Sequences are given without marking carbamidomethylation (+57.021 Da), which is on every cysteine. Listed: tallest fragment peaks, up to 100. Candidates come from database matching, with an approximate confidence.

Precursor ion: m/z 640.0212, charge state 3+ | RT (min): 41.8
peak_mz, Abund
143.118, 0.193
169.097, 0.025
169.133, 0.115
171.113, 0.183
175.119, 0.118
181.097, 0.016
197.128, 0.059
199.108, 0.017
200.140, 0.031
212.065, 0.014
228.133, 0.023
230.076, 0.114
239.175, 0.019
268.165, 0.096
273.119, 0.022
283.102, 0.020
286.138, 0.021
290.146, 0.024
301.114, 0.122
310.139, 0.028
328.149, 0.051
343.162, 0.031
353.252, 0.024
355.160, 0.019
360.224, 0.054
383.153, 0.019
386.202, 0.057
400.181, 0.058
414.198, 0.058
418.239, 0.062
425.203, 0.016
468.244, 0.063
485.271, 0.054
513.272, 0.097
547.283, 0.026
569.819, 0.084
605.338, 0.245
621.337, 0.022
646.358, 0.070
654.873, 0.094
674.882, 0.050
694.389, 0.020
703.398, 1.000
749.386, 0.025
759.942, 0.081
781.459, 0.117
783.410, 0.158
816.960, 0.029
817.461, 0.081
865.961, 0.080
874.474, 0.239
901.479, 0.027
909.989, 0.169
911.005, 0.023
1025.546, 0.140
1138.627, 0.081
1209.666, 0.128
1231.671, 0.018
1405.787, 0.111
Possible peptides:
#1 VADNLPVAIK(+114.04)HVEKDR (confidence 99%)
Share of listed intensity explained: 85%
Bond coverage: 15 of 15
Protein: Serine/threonine-protein kinase pim-1 (Pim1, P06803)
Position in protein: 58-73
Protein's organism: Mus musculus
Observed mass: 1917.042 Da
Order not fixed by the main ion series: none
Marked peaks:
143.118 a2
169.133 internal PV-CO
171.113 b2
175.119 y1
197.128 internal PV
200.140 internal NL-CO
228.133 internal NL
230.076 internal DN
268.165 internal PVA
273.119 y2-NH3
286.138 b3
290.146 y2
301.114 internal ADN
343.162 internal DNL
383.153 b4-NH3
400.181 b4
414.198 internal ADNL
418.239 y3
485.271 a5
513.272 b5
547.283 y4
569.819 y8^2+
605.338 y9^2+
646.358 y5
654.873 y10^2+
694.389 y11-H2O^2+
703.398 y11^2+
759.942 y12^2+
783.410 y6
816.960 y13^2+
865.961 y14-NH3^2+
874.474 y14^2+
901.479 y15-NH3^2+
909.989 y15^2+
1025.546 y7
1138.627 y8
1209.666 y9
1405.787 y11

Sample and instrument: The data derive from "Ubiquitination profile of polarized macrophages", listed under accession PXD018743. Material from Mus musculus was analysed. Sample details: material: macrophages; treatment: lipopolysaccharide; extract: K-ε-GG ubiquitin remnant peptide enrichment. For digestion, trypsin was used. Instrument: Q Exactive; fragmentation: HCD.